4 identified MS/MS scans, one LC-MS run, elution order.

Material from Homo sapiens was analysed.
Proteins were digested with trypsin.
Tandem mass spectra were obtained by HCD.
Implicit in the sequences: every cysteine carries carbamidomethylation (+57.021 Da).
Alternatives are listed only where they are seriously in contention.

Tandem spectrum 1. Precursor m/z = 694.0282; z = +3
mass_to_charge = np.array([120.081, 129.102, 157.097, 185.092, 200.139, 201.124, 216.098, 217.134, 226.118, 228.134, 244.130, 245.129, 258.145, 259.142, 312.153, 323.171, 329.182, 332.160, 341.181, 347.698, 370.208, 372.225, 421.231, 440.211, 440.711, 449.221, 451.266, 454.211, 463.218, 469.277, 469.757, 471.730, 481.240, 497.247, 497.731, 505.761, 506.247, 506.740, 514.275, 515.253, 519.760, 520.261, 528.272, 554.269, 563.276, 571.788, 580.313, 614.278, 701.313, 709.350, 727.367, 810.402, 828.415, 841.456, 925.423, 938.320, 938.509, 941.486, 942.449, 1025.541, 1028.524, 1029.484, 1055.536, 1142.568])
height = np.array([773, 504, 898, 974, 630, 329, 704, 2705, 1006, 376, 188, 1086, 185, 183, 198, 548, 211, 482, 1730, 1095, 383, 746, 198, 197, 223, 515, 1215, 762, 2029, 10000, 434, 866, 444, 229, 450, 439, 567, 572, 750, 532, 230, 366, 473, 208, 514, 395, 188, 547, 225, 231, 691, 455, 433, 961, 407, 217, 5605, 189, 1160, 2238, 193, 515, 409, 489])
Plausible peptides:
- PSGKEDLTNISPFPQPPQK (99%)
Molecular formula: C93H146N24O30
Source protein: Forkhead box protein R2 (FOXR2, Q6PJQ5)
Taxon: Homo sapiens
Order not fixed by the main ion series: P1-S2, G3-K4, E5-D6, P14-Q15, P17-K19
Peak labels: 372.225 (y3+ +PQK), 469.277 (y4+ +P), 347.698 (y6++ +PQ), 841.456 (y7+ +F), 421.231 (y7++), 938.509 (y8+ +P), 469.757 (y8++), 1025.541 (y9+ +S), 185.092 (b2+ +PS), 370.208 (b4+ +GK), 614.278 (b6+ +ED), 727.367 (b7+ +L), 828.415 (b8+ +T), 942.449 (b9+ +N), 471.730 (b9++), 1055.536 (b10+ +I), 528.272 (b10++), 1142.568 (b11+ +S), 571.788 (b11++), 129.102 (y1-H2O+), 258.145 (y2-NH3+), 451.266 (y4-H2O+), 580.313 (y5-NH3+), 481.240 (b5-H2O+), 709.350 (b7-H2O+), 810.402 (b8-H2O+), 925.423 (b9-NH3+), 463.218 (b9-NH3++), 519.760 (b10-NH3++), 563.276 (b11-NH3++), 157.097 (a2+), 200.139 (internal NI-CO), 201.124 (internal IS), 216.098 (internal TN), 217.134 (internal PF-CO), 226.118 (internal PQ), 228.134 (internal NI), 245.129 (internal PF), 323.171 (internal PQP), 329.182 (internal LTN), 332.160 (internal SPF), 120.081 (immonium F)

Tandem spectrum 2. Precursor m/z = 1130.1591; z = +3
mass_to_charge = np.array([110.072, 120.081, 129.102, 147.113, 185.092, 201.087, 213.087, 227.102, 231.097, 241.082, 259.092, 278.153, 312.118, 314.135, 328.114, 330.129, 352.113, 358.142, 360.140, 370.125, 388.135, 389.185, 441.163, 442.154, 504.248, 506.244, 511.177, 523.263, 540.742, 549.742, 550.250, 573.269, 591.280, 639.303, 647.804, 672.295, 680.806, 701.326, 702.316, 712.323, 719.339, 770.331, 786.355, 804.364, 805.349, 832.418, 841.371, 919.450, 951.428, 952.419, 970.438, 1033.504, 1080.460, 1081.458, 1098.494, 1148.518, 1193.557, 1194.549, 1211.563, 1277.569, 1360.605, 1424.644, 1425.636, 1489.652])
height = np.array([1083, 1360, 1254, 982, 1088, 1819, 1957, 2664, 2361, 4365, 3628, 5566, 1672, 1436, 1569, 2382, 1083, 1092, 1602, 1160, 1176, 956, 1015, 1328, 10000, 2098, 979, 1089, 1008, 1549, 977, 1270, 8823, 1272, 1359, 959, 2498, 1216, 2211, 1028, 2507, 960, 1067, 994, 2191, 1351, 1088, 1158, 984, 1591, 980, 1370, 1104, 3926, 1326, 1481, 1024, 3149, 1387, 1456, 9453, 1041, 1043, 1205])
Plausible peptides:
- QGIHSPSDFELTEEEAEEPDDNSLQSPEMK (90%)
Molecular formula: C141H214N36O59S
Source protein: Forkhead box protein R2 (FOXR2, Q6PJQ5)
Taxon: Homo sapiens
Order not fixed by the main ion series: Q1-S5, P6-E10, T12-E17, P19-D20, P27-E28
Peak labels: 147.113 (y1+ +K), 278.153 (y2+ +M), 504.248 (y4+ +PE), 591.280 (y5+ +S), 719.339 (y6+ +Q), 832.418 (y7+ +L), 919.450 (y8+ +S), 1033.504 (y9+ +N), 1148.518 (y10+ +D), 1360.605 (y12+ +PD), 680.806 (y12++), 1489.652 (y13+ +E), 523.263 (b5+), 1098.494 (b10+), 549.742 (b10++), 1211.563 (b11+ +L), 129.102 (y1-H2O+), 389.185 (y3-H2O+), 573.269 (y5-H2O+), 701.326 (y6-H2O+), 702.316 (y6-NH3+), 672.295 (y12-NH3++), 506.244 (b5-NH3+), 804.364 (b8-H2O+), 805.349 (b8-NH3+), 951.428 (b9-H2O+), 952.419 (b9-NH3+), 1080.460 (b10-H2O+), 1081.458 (b10-NH3+), 540.742 (b10-H2O++), 1193.557 (b11-H2O+), 1194.549 (b11-NH3+), 647.804 (b12-H2O++), 1424.644 (b13-NH3+), 712.323 (b13-H2O++), 841.371 (b15-H2O++), 185.092 (internal SP), 201.087 (internal EA), 213.087 (internal PD), 227.102 (internal EP), 231.097 (internal TE), 241.082 (internal EE-H2O), 259.092 (internal EE), 312.118 (internal EEA-H2O), 314.135 (internal SPE), 328.114 (internal PDD), 330.129 (internal EEA), 358.142 (internal PEM), 360.140 (internal TEE), 370.125 (internal EEE-H2O), 388.135 (internal EEE), 442.154 (internal PDDN), 110.072 (immonium H), 120.081 (immonium F), 1425.636 (b13-NH3+ 13C)

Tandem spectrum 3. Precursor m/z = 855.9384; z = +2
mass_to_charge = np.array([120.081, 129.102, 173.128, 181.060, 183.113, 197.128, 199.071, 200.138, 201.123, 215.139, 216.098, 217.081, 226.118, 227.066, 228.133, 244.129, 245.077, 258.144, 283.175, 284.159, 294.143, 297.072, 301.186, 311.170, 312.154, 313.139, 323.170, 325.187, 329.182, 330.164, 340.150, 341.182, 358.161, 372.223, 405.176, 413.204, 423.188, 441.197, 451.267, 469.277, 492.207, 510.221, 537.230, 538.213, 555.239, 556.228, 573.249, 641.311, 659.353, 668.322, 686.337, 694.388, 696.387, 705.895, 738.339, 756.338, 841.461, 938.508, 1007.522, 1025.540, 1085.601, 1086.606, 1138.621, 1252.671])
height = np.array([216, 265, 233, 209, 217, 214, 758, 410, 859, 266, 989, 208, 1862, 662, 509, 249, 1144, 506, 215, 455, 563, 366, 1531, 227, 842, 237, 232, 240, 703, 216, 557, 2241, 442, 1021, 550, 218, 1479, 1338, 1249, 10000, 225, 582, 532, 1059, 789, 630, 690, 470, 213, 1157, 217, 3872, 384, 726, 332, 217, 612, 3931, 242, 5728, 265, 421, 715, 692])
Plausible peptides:
- EDLTNISPFPQPPQK (99%)
Molecular formula: C77H119N19O25
Source protein: Forkhead box protein R2 (FOXR2, Q6PJQ5)
Taxon: Homo sapiens
Order not fixed by the main ion series: E1-D2, P10-Q11, P13-K15
Peak labels: 372.223 (y3+ +PQK), 469.277 (y4+ +P), 694.388 (y6+ +PQ), 841.461 (y7+ +F), 938.508 (y8+ +P), 1025.540 (y9+ +S), 1138.621 (y10+ +I), 1252.671 (y11+ +N), 245.077 (b2+ +ED), 358.161 (b3+ +L), 573.249 (b5+ +TN), 686.337 (b6+ +I), 129.102 (y1-H2O+), 258.144 (y2-NH3+), 451.267 (y4-H2O+), 1007.522 (y9-H2O+), 227.066 (b2-H2O+), 340.150 (b3-H2O+), 441.197 (b4-H2O+), 555.239 (b5-H2O+), 556.228 (b5-NH3+), 668.322 (b6-H2O+), 756.338 (b7-NH3+), 217.081 (a2+), 330.164 (a3+), 173.128 (internal IS-CO), 183.113 (internal IS-H2O), 197.128 (internal LT-H2O), 200.138 (internal NI-CO), 201.123 (internal IS), 215.139 (internal LT), 216.098 (internal TN), 226.118 (internal PQ), 228.133 (internal NI), 311.170 (internal LTN-H2O), 323.170 (internal PQP), 329.182 (internal LTN), 120.081 (immonium F)

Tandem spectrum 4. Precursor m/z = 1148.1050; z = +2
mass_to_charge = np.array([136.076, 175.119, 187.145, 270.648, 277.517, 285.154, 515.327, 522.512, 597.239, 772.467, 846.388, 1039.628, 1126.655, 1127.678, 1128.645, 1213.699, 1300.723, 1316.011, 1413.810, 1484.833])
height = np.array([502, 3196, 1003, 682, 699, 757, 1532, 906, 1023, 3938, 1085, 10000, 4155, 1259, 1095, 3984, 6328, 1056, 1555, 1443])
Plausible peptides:
- TLYSTNMALSSSPGISAVQLVR (90%)
Molecular formula: C99H167N27O33S
Source protein: Enhancer of polycomb homolog 2 (EPC2, Q52LR7)
Taxon: Homo sapiens
Order not fixed by the main ion series: T1-M7, P13-I15, S16-V18, Q19-V21
Peak labels: 175.119 (y1+ +R), 515.327 (y4+ +QLV), 772.467 (y7+ +SAV), 1039.628 (y10+ +PGI), 1126.655 (y11+ +S), 1213.699 (y12+ +S), 1300.723 (y13+ +S), 1413.810 (y14+ +L), 1484.833 (y15+ +A), 187.145 (a2+), 136.076 (immonium Y)